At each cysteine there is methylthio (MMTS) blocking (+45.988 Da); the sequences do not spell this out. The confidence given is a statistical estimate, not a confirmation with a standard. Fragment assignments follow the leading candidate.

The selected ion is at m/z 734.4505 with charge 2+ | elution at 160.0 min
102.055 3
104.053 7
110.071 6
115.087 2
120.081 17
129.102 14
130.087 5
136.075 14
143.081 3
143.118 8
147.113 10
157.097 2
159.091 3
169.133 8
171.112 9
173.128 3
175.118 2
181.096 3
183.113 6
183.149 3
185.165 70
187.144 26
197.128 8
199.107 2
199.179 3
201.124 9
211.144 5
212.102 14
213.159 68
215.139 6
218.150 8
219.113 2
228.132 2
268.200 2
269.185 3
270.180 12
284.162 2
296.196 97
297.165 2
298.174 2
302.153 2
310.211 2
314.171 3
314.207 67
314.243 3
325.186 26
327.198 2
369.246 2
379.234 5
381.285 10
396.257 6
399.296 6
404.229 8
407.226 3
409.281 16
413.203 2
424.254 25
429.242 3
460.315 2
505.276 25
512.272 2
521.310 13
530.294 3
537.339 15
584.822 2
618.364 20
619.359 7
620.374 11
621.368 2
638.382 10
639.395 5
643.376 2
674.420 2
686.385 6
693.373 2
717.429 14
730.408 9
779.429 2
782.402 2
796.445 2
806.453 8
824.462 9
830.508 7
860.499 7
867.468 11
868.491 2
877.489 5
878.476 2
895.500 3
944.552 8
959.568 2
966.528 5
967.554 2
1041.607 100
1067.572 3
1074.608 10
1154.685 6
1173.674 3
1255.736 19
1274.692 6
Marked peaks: [(1041.607, "y9"), (296.196, "b3-18"), (185.165, "a2"), (213.159, "b2"), (314.207, "b3"), (187.144, "internal TI-28"), (325.186, "internal IPN"), (505.276, "y4"), (424.254, "internal PNLV"), (618.364, "y5"), (1255.736, "y11"), (409.281, "b4-18"), (537.339, "internal PNLVI"), (717.429, "y6"), (212.102, "internal PN"), (129.102, "y1-18"), (521.310, "y9^2+"), (620.374, "b6-18"), (638.382, "b6"), (147.113, "y1"), (201.124, "y2-17"), (197.128, "internal TI-18"), (944.552, "y8"), (218.150, "y2"), (404.229, "y3"), (830.508, "y7"), (619.359, "y11-18^2+"), (215.139, "internal TI"), (1154.685, "y10"), (211.144, "internal IP"), (130.087, "y1-17"), (159.091, "imm W"), (183.149, "internal IP-28"), (621.368, "b6-17"), (228.132, "internal NL")]
Best hit: LVTIPNLVITWAK
ID confidence: secure
Alternatives: none found
Modifications: none
Formula: C71H118N16O17
Precursor error: +0.2 ppm
Bonds covered: 11 of 12
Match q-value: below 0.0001
From protein: Histidine protein methyltransferase 1 (HPM1, P40481)
Protein positions: 201-213
Measured neutral mass: 1466.886 Da
Order not fixed by the main ion series: L1-V2

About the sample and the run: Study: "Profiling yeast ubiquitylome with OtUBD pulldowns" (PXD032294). Organism(s): Saccharomyces cerevisiae. Conditions of this sample: material: whole cell lysate, affinity pulldown eluate; medium: YPD; time: mid-exponential phase. Enzyme used for proteolysis: trypsin. Run on Q Exactive.